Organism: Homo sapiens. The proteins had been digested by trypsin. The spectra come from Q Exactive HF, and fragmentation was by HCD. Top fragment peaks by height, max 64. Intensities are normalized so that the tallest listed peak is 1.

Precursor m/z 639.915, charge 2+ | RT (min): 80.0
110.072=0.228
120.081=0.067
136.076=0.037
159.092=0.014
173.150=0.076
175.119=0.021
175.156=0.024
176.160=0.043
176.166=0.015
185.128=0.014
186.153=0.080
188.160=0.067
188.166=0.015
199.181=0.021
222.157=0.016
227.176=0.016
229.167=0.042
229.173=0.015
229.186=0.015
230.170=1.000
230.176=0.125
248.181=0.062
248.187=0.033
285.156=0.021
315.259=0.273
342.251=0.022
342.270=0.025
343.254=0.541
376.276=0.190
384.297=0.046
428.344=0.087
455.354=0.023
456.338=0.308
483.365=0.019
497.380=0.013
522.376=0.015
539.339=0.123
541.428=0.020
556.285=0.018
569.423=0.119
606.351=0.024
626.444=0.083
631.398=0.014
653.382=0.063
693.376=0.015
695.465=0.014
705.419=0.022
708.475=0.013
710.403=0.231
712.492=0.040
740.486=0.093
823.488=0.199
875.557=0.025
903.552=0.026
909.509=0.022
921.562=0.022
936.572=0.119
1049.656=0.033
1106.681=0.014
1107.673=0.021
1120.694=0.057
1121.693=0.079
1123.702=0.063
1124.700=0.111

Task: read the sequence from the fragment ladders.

Given a precursor m/z of 639.915 and a charge of 2+, the neutral mass equals 1277.815 Da.

Reading from the C-terminal end, the y series starts at water plus a proton (19.018):
y1 376.276: +357.258 = K(+229.16)
y2 539.339: +163.063 = Y
y3 653.382: +114.043 = N
y4 710.403: +57.021 = G
y5 823.488: +113.085 = L/I
y6 936.572: +113.084 = L/I
Gap from the last y ion to MH+: 342.25 = L/I with the terminal +229.16

b series, read from the N-terminus, starting from a proton (1.007):
b1 343.254: +342.247 = L/I with the terminal +229.16
b2 456.338: +113.084 = L/I
b3 569.423: +113.085 = L/I
b4 626.444: +57.021 = G
b5 740.486: +114.042 = N
b6 903.552: +163.066 = Y
Remainder from the last b ion to MH+ minus water: 357.26 = K(+229.16)

Match: [+229.1629]-LILGNYK[+229.1629], calculated mass 1277.811 Da. The steps do not tell L from I, so the letters chosen there are not shown by the ladders.

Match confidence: 99%
Labelled peaks: whole tag at 230.170, b1+ at 343.254, b2+ at 456.338, a1+ at 315.259, y4+ at 710.403, y5+ at 823.488, y1+ at 376.276, y2+ at 539.339, y6+ at 936.572, b3+ at 569.423, b5+ at 740.486, a2+ at 428.344, b4+ at 626.444, y3+ at 653.382, a5+ at 712.492, imm Y at 136.076, b6+ at 903.552, a6+ at 875.557, IL-CO internal at 199.181, LGN internal at 285.156, a3+ at 541.428, IL internal at 227.176, y4-NH3+ at 693.376, precursor-NH3++ at 631.398